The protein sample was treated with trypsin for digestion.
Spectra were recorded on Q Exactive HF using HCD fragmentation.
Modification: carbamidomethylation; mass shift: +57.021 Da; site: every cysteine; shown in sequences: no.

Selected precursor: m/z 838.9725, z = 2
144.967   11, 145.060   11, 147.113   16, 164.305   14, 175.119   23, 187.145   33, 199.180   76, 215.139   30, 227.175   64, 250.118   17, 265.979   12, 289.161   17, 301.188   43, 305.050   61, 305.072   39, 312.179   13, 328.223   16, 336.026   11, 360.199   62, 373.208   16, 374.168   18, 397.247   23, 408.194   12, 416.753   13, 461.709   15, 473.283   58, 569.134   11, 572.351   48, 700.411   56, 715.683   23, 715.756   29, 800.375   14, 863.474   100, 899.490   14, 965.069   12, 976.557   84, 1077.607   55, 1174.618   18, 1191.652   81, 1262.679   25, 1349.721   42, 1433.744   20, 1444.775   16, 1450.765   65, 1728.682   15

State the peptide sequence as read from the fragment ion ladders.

Taking the precursor at m/z 838.9725 with its charge of 2+, we get a neutral mass of 1675.930 Da.

y ladder from the C-terminus, baseline water + proton = 19.018:
y1 175.119: +156.101 = R
y2 289.161: +114.042 = N
y3 360.199: +71.038 = A
y4 473.283: +113.084 = L/I
y5 572.351: +99.068 = V
y6 700.411: +128.060 = Q
y7 863.474: +163.063 = Y
y8 976.557: +113.083 = L/I
y9 1077.607: +101.050 = T
y10 1191.652: +114.045 = N
y11 1262.679: +71.027 = A
y12 1349.721: +87.042 = S
y13 1450.765: +101.044 = T
Interval from the last y ion to the full peptide (MH+): 226.17 = perhaps L/I + L/I

b series from the N-terminal end, starting value H+ (1.007):
b2 227.175: +226.168 = perhaps L/I + L/I
b3 328.223: +101.048 = T

These steps get as far as [226.168 Da]TSANTLYQVLANR, leaving the gaps open. L is written for L/I.

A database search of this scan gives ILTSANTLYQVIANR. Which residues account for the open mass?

IL accounts for the 226.168 gap (calc. 226.168).
Whole peptide: calculated 1675.926 Da, measured 1675.930.

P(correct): 99%
Fragment ions:
ion	m/z
y7	863.474
y8	976.557
y10	1191.652
a2	199.180
y13	1450.765
b2	227.175
y3	360.199
y4	473.283
y6	700.411
y9	1077.607
y5	572.351
y12	1349.721
LT-CO internal	187.145
LT internal	215.139
y11	1262.679
y1	175.119
b4-H2O	397.247
y13-NH3	1433.744
TSAN internal	374.168
y10-NH3	1174.618
y2	289.161
LTSA internal	373.208
b3	328.223